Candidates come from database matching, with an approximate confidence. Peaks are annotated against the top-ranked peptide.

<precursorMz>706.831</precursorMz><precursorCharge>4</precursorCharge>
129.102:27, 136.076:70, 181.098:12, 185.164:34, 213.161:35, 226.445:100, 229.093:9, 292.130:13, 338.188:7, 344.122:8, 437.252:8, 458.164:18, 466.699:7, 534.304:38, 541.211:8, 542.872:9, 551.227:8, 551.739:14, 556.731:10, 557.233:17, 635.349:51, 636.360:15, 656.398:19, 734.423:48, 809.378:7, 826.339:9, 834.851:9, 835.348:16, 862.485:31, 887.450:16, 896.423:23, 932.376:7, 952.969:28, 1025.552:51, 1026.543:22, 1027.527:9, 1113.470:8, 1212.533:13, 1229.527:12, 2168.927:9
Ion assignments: 338.188 (y2 +YR); 437.252 (y3 +V); 534.304 (y4 +P); 635.349 (y5 +T); 734.423 (y6 +V); 862.485 (y7 +Q); 1025.552 (y8 +Y); 1229.527 (b11); 556.731 (b10-H2O 2+); 557.233 (b10-NH3 2+); 1212.533 (b11-NH3); 834.851 (b15-H2O 2+); 835.348 (b15-NH3 2+); 229.093 (internal NN); 292.130 (internal YQ); 344.122 (internal NND); 458.164 (internal NNND); 136.076 (imm. Y)
Top hit: QATAHC[+57.0215]PNSYVNNNDIYQVTPVYR
Estimated confidence: 90%
Modified residues: carbamidomethylation on C6
Monoisotopic mass: 2823.3035 Da
Explained intensity: 50%
Observed mass: 2823.295 Da

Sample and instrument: Sample: Homo sapiens. The sample: material: decellularized placental extracellular matrix. Cleavage enzyme: trypsin. Data acquired on Orbitrap Exploris 480.